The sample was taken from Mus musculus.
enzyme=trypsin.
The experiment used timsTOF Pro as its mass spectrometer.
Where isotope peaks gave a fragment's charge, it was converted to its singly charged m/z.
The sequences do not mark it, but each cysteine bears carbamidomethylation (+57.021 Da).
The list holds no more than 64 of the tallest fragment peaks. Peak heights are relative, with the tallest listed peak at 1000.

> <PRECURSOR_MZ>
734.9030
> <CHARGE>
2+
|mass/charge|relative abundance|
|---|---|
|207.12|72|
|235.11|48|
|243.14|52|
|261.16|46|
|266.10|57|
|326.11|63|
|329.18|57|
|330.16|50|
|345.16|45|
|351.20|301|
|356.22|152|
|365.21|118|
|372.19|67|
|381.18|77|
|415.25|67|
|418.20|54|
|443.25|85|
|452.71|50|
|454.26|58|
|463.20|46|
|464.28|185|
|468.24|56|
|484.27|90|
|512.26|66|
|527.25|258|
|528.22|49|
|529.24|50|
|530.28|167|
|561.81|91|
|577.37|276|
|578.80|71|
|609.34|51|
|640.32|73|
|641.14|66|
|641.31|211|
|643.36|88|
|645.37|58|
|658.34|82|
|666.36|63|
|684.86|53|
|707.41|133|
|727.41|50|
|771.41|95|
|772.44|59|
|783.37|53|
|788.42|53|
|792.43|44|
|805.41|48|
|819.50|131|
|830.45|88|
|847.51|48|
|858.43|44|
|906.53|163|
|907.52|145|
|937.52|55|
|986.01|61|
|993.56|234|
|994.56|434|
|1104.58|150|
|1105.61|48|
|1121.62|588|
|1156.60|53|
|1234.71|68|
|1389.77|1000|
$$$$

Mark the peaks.
y10: 1121.62
y3: 351.20
y5: 577.37
y9: 993.56
y4: 464.28
y8: 906.53
int. LEL: 356.22
y10-NH3: 1104.58
y7: 819.50
int. SLEL: 443.25
a2: 207.12
y11: 1234.71
y11-NH3(2+): 609.34
int. SLE: 330.16
b2: 235.11

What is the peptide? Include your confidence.
SFIQSSLELLFGK [0.99]

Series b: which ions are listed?
b2.

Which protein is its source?
Putative aspartate aminotransferase, cytoplasmic 2 (Got1l1, Q7TSV6), residues 78 to 90.